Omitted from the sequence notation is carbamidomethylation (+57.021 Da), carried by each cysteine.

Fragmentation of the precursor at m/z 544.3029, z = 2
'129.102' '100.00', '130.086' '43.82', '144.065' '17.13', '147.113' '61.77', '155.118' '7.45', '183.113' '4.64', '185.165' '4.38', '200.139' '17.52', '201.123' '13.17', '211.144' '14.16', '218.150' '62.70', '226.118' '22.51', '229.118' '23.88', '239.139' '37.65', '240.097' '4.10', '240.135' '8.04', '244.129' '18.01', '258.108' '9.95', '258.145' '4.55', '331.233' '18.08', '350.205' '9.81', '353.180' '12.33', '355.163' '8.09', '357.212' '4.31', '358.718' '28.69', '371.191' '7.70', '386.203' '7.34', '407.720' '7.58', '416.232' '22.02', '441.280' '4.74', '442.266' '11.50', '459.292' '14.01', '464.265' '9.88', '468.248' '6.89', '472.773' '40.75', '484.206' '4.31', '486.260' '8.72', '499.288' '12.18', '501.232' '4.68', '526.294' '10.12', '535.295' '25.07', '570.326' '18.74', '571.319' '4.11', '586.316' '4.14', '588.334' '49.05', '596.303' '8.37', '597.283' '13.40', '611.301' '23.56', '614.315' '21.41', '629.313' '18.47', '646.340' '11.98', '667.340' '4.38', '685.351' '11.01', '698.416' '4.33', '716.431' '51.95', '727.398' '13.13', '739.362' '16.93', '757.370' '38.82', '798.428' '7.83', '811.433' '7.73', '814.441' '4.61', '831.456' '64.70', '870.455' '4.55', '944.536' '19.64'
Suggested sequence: [Acetyl]-TLDKEQIAK
Match confidence: near certain, 99%
Calculated monoisotopic mass: 1086.5921 Da | Error: -0.8 ppm | Intensity explained: 83% | Cleavages seen: 8 of 8 | Protein: Mesoderm induction early response protein 2 (MIER2, Q8N344) | Location: 120-128 | Protein's organism: Homo sapiens
Peaks accounted for:
'129.102' '100.00' "y1-18", '130.086' '43.82' "y1-17", '144.065' '17.13' "b1", '147.113' '61.77' "y1", '155.118' '7.45' "none", '183.113' '4.64' "none", '185.165' '4.38' "none", '200.139' '17.52' "y2-18", '201.123' '13.17' "y2-17", '211.144' '14.16' "none", '218.150' '62.70' "y2", '226.118' '22.51' "none", '229.118' '23.88' "int LD", '239.139' '37.65' "b2-18", '240.097' '4.10' "int EQ-18", '240.135' '8.04' "int KE-18", '244.129' '18.01' "int DK", '258.108' '9.95' "int EQ", '258.145' '4.55' "int KE", '331.233' '18.08' "y3", '350.205' '9.81' "y6-17^2", '353.180' '12.33' "int EQI-18", '355.163' '8.09' "none", '357.212' '4.31' "int LDK", '358.718' '28.69' "y6^2", '371.191' '7.70' "int EQI", '386.203' '7.34' "int KEQ", '407.720' '7.58' "y7-17^2", '416.232' '22.02' "y7^2", '441.280' '4.74' "y4-18", '442.266' '11.50' "y4-17", '459.292' '14.01' "y4", '464.265' '9.88' "y8-17^2", '468.248' '6.89' "none", '472.773' '40.75' "y8^2", '484.206' '4.31' "none", '486.260' '8.72' "none", '499.288' '12.18' "int KEQI", '501.232' '4.68' "int DKEQ", '526.294' '10.12' "none", '535.295' '25.07' "parent-18^2", '570.326' '18.74' "y5-18", '571.319' '4.11' "none", '586.316' '4.14' "none", '588.334' '49.05' "y5", '596.303' '8.37' "none", '597.283' '13.40' "none", '611.301' '23.56' "b5-18", '614.315' '21.41' "none", '629.313' '18.47' "b5", '646.340' '11.98' "none", '667.340' '4.38' "none", '685.351' '11.01' "none", '698.416' '4.33' "y6-18", '716.431' '51.95' "y6", '727.398' '13.13' "none", '739.362' '16.93' "b6-18", '757.370' '38.82' "b6", '798.428' '7.83' "none", '811.433' '7.73' "none", '814.441' '4.61' "none", '831.456' '64.70' "y7", '870.455' '4.55' "b7", '944.536' '19.64' "y8"

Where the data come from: The sample was taken from Homo sapiens. Fragmentation method: HCD.